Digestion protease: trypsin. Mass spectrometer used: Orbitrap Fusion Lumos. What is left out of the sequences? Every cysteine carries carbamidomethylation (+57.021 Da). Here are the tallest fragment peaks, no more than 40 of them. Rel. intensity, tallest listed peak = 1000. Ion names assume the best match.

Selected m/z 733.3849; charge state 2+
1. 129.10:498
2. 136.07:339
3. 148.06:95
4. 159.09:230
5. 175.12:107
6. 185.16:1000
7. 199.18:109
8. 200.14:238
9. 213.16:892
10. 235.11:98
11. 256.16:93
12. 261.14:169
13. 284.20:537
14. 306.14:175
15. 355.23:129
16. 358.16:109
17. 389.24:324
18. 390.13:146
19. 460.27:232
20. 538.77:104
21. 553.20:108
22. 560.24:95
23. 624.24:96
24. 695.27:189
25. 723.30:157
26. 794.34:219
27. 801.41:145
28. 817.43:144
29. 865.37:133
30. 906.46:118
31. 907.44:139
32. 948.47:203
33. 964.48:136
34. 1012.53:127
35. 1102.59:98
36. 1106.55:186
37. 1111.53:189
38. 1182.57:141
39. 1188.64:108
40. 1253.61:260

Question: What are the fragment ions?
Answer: y1 +Q(+0.98) = 148.06; y2 +I = 261.14; y3 +K = 389.24; y4 +A = 460.27; y7 +EEV = 817.43; y8 +M = 948.47; y9 +Y = 1111.53; y10 +A = 1182.57; y11 +A = 1253.61; b2 +VL = 213.16; b3 +A = 284.20; b4 +A = 355.23; a2 = 185.16; internal AK = 200.14; internal AY = 235.11; internal LAA = 256.16; internal AAY = 306.14; internal EEV = 358.16; internal MEE = 390.13; internal YMEE = 553.20; imm(Y) = 136.07

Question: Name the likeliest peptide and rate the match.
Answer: VLAAYMEEVAKIQ(+0.98)
Match confidence: 0.99

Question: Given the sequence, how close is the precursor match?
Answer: Theoretical m/z = 733.3840, thus error = +1.2 ppm.

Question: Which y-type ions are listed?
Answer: y1, y2, y3, y4, y7, y8, y9, y10 and y11.